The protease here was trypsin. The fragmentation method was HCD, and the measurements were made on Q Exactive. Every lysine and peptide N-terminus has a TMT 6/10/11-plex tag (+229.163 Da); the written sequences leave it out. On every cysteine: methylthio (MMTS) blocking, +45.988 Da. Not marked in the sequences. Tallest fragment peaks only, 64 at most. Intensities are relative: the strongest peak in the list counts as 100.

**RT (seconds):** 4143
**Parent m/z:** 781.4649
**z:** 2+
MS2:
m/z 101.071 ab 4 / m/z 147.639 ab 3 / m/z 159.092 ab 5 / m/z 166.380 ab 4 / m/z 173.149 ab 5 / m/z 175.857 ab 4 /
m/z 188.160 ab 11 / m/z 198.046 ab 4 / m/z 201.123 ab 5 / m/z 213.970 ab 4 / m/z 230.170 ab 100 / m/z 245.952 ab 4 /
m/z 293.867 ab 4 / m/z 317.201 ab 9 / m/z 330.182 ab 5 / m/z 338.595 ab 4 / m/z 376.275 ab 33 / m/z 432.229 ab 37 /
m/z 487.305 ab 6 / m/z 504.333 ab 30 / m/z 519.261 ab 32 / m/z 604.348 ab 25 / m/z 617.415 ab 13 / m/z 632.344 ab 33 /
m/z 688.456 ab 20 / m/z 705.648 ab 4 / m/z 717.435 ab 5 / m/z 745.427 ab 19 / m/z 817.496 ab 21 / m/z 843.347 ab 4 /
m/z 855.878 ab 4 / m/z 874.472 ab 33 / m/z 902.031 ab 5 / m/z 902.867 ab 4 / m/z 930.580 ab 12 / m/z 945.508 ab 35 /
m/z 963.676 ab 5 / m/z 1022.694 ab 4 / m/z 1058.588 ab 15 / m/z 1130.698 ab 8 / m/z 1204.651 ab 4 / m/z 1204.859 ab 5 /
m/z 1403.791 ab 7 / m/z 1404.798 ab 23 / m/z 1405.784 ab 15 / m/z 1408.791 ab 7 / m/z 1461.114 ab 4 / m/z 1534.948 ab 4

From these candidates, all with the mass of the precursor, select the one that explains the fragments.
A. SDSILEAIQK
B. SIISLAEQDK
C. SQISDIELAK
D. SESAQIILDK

A, i.e. SDSILEAIQK. b and y ion matches: 15 for A, 2 for B, 2 for C and 2 for D.

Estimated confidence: near certain
Ions assigned: 101.071 Q immonium, 201.123 int. SI, 230.170 cleaved tag, 317.201 b1, 376.275 y1, 432.229 b2, 487.305 y2-NH3, 504.333 y2, 519.261 b3, 604.348 a4, 617.415 y3, 632.344 b4, 688.456 y4, 717.435 a5, 745.427 b5, 817.496 y5, 874.472 b6, 930.580 y6, 945.508 b7, 1058.588 b8, 1130.698 y8